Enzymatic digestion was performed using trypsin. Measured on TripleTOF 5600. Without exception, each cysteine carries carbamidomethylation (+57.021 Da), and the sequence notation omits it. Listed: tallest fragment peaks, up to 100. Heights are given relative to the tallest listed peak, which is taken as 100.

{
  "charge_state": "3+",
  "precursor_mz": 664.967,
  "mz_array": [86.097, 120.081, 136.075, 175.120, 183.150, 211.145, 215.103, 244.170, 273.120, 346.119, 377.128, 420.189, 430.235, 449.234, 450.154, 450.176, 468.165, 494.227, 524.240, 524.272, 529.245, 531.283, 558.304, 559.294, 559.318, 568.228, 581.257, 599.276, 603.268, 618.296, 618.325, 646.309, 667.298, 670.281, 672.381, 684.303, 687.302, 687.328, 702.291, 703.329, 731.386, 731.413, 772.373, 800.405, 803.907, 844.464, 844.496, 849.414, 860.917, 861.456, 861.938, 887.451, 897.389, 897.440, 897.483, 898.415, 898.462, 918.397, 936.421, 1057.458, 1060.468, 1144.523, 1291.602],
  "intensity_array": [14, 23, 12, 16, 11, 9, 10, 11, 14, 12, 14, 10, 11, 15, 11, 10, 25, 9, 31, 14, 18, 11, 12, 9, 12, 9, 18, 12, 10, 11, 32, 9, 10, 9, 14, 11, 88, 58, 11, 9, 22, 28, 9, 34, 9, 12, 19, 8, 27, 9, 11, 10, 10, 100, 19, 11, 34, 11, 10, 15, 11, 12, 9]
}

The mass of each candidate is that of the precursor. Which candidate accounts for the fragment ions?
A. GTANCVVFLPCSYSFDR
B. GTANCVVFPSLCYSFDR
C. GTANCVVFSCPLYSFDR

Choice C, GTANCVVFSCPLYSFDR. Totals of matched b and y ions: 5 for A, 5 for B and 11 for C.

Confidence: almost certain, 99%
Ions assigned:
897.440	y(7)
687.302	y(5)
800.405	y(6)
524.240	y(4)
120.081	immonium F
529.245	y(8)^2
175.120	y(1)
1057.458	y(8)
449.234	y(7)^2
86.097	immonium L/I
273.120	y(2)-NH3
1144.523	y(9)
136.075	immonium Y
346.119	int ANC
918.397	b(9)-H2O
684.303	b(7)-H2O
183.150	int PL-CO
420.189	y(3)-NH3
936.421	b(9)
211.145	int PL
1291.602	y(10)
670.281	y(5)-NH3